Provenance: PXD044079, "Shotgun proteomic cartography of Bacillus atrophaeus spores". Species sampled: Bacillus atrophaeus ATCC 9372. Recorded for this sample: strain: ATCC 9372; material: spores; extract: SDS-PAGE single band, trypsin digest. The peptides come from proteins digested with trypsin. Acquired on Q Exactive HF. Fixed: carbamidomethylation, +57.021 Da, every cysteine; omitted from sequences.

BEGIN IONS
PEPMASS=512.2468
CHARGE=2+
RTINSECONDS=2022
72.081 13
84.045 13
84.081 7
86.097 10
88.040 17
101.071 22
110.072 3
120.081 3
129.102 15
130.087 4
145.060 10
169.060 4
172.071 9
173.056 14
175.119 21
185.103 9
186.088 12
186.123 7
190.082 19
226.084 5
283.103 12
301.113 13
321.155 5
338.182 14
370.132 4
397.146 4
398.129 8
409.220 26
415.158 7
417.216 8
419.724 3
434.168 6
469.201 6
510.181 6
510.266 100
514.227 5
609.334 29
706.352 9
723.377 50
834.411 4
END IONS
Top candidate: DGQNVTAYR (near certain)
PTMs: none
Chemical formula: C42H66N14O16
Mass error: +0.9 ppm
Explained intensity: 78%
Bonds covered: 7 of 8
Protein match: Phage protein (BATR1942_03660, A0ABN3ZBW3)
Protein positions: 16-24
Protein's organism: Bacillus atrophaeus
Peak assignments:
y1+: 175.119
y2+: 338.182
y3+: 409.220
y4+: 510.266
y5+: 609.334
y6+: 723.377
b2+: 173.056
b3+: 301.113
b4+: 415.158
b5+: 514.227
y2-NH3+: 321.155
y6-NH3+: 706.352
y7-NH3+: 834.411
y7-H2O++: 417.216
b3-H2O+: 283.103
b4-H2O+: 397.146
b4-NH3+: 398.129
a1+: 88.040
a2+: 145.060
int(GQ): 186.088
Imm-V: 72.081
Imm-Q-NH3: 84.045
Imm-Q: 101.071